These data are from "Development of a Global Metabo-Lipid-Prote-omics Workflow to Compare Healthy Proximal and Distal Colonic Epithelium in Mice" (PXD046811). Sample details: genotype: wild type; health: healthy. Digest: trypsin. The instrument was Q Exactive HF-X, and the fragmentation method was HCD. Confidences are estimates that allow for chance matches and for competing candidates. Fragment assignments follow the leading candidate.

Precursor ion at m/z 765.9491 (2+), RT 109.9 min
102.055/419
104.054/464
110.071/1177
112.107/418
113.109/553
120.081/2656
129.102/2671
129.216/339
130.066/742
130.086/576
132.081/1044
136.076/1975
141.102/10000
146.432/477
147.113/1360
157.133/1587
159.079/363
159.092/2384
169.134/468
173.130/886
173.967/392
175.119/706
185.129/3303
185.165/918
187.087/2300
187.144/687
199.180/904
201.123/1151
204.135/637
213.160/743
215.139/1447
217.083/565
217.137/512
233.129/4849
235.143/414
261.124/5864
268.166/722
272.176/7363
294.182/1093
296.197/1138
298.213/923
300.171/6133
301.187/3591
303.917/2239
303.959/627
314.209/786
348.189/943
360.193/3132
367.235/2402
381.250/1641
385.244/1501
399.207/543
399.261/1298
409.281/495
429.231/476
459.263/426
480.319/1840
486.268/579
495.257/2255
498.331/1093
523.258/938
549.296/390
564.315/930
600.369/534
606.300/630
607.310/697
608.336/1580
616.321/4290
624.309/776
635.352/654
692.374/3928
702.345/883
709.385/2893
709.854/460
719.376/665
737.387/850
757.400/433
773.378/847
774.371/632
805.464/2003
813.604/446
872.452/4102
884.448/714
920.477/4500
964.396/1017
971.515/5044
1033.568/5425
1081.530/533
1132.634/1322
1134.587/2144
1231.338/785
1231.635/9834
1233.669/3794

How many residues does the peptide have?
15 residues.

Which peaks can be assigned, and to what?
y1 +K: 147.11
y2 +F: 294.18
y5 +GNV: 564.32
y6 +A: 635.35
y7 +G: 692.37
y8 +I: 805.46
y9 +D: 920.48
y10 +L: 1033.57
y11 +V: 1132.63
b2 +LA: 185.13
b3 +I: 298.21
b4 +T: 399.26
b5 +V: 498.33
y1-18: 129.10
y1-17: 130.09
y12-18^2: 608.34
b4-18: 381.25
b5-18: 480.32
a2: 157.13
ITV-18 internal: 296.20
ITV internal: 314.21
AITV internal: 385.24
F immonium: 120.08

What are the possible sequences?
LAITVLDIGAGNVFK (very high, 99%)
Looks chimeric with: IWPYVYTLFSNK (2+), giving b2 300.17, y3 348.19, y4 495.26, y6 709.39, y7 872.45, y8 971.52, y9 1134.59, y10 1231.64